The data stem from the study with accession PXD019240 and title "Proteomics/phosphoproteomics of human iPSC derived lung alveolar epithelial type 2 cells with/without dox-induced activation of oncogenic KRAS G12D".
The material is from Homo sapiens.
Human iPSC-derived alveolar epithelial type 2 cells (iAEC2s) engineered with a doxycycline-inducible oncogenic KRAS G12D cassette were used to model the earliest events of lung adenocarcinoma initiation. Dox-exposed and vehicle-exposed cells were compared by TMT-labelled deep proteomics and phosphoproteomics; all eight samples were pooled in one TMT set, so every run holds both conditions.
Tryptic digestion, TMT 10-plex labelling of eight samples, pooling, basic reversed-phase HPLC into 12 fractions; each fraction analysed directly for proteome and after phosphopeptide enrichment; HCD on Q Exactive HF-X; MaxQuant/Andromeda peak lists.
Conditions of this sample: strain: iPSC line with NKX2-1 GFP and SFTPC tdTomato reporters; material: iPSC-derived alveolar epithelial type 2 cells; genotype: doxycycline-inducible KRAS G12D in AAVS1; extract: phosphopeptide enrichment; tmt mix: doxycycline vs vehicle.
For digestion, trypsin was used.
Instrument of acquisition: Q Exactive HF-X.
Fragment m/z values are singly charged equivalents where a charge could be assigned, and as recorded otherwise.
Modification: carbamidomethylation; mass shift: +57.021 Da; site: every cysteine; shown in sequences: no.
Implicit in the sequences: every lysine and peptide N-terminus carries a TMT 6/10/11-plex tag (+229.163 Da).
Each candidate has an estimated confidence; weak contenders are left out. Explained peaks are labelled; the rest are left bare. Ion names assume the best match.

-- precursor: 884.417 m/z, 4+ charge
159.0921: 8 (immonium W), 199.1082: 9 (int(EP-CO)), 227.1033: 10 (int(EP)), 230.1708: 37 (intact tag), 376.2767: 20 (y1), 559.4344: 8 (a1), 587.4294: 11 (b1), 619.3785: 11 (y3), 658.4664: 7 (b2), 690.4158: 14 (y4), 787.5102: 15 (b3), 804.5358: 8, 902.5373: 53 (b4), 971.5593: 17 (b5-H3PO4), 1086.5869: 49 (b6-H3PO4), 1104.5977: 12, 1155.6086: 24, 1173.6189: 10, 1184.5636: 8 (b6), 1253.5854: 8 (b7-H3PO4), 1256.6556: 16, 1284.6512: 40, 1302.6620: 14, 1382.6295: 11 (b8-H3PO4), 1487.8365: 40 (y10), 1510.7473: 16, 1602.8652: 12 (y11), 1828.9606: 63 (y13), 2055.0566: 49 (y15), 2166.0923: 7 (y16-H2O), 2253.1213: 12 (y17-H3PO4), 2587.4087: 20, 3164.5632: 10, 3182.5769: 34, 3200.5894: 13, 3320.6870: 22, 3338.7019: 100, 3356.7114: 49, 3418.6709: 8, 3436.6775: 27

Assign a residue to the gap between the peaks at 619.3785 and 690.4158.
gap=71.0373; residue=alanine (A); residue mass=71.0371

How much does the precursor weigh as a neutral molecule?
In daltons, 3533.639, from (m/z − 1.00728) × 4.

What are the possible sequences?
KAEDS(+79.97)DS(+79.97)EPEPEDNVRLWEAGWK
Estimated probability: 99%

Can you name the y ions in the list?
y1, y3, y4, y10, y11, y13 and y15.